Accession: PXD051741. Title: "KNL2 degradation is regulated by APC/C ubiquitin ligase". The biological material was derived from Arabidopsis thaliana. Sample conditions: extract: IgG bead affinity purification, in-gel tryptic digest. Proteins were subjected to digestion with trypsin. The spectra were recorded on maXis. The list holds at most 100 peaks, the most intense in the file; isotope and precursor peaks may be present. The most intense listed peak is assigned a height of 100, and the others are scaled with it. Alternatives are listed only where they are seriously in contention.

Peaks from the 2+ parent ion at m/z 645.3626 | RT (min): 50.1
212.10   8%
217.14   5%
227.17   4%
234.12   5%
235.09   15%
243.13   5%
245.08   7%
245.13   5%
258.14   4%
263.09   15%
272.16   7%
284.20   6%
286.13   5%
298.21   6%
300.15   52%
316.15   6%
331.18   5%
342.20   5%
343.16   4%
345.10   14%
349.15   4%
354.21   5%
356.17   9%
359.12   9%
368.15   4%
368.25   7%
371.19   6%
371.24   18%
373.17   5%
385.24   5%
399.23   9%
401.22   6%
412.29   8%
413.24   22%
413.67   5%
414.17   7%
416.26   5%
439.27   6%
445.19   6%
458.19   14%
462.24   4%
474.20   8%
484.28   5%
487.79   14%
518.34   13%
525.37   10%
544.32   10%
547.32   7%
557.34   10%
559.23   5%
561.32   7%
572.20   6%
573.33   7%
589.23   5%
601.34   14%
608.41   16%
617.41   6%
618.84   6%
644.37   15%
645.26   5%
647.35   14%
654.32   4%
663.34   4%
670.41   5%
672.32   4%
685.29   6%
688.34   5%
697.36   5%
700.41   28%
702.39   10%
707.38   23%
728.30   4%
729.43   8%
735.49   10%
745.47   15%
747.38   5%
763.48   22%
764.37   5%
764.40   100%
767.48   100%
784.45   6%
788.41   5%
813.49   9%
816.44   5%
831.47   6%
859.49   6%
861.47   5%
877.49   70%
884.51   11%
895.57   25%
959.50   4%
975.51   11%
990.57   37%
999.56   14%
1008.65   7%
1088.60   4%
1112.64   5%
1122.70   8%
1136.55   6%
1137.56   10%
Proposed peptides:
- DAIILGYQLQR 0.99
Calculated monoisotopic mass: 1288.7139 Da
Precursor mass error: -2.5 ppm
Matched intensity: 31%
Bonds covered: 6 of 10
Precursor neutral mass: 1288.711 Da
Residues the ladder does not order: D1-I3, L9-R11
Fragment ions: 764.40 (y6); 877.49 (y7); 300.15 (b3); 990.57 (y8); 707.38 (y5); 413.24 (b4); 544.32 (y4); 399.23 (y3-NH3); 272.16 (a3); 284.20 (internal ILG); 416.26 (y3); 385.24 (a4); 747.38 (y6-NH3); 349.15 (internal GYQ); 462.24 (internal LGYQ)